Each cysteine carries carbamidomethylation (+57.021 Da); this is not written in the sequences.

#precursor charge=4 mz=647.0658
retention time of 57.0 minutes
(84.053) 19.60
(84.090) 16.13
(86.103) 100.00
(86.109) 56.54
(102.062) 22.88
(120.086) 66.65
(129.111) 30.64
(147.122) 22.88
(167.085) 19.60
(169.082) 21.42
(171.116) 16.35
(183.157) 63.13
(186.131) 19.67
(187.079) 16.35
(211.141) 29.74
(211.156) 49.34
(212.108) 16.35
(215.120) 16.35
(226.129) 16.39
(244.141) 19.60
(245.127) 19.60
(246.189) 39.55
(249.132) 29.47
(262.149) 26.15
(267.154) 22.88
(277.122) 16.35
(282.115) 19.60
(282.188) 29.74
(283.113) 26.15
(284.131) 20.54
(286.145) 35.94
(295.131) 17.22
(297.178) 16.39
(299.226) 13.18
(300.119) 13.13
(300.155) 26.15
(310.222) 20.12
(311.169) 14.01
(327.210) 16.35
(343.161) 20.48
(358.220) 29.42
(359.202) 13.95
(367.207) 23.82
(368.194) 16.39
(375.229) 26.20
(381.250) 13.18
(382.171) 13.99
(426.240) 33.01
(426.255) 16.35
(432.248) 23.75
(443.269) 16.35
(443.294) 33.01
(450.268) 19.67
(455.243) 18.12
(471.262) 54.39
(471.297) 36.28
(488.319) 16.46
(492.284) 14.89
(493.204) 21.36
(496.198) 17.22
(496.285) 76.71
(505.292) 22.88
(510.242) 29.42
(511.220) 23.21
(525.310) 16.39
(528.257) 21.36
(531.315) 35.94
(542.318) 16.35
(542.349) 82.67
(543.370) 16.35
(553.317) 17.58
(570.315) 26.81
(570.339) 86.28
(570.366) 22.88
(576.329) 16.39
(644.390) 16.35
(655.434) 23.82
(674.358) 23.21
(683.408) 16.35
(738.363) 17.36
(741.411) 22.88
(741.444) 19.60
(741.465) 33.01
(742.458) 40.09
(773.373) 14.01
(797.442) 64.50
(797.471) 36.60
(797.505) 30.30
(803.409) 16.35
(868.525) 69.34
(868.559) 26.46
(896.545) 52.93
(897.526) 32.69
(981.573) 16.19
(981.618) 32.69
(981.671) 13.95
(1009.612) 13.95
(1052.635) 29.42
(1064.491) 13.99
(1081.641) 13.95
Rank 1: QGNLDVELEFFQTNFEGEIIDK
ID confidence: 90%
Formula: C116H173N27O40; Calculated mass: 2584.2333 Da; Explained intensity: 11%; Cleavages seen: 8 of 21; Source protein: 3-dehydroquinate dehydratase (aroQ, Q48255); Protein's organism: Helicobacter pylori; Measured neutral mass: 2584.234 Da
Identified fragments:
- 262.149: y2+
- 282.115: b3-H2O+
- 283.113: b3-NH3+
- 300.119: b3+
- 375.229: y3+
- 471.297: y4-NH3+
- 488.319: y4+
- 510.242: b5-H2O+
- 511.220: b5-NH3+
- 528.257: b5+
- 674.358: y6+
- 738.363: b7-H2O+
- 803.409: y7+
- 1064.491: y9+

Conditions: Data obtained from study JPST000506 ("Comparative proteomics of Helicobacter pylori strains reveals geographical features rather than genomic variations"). Recorded for this sample: organism: Helicobacter pylori. The enzyme used for digestion was trypsin.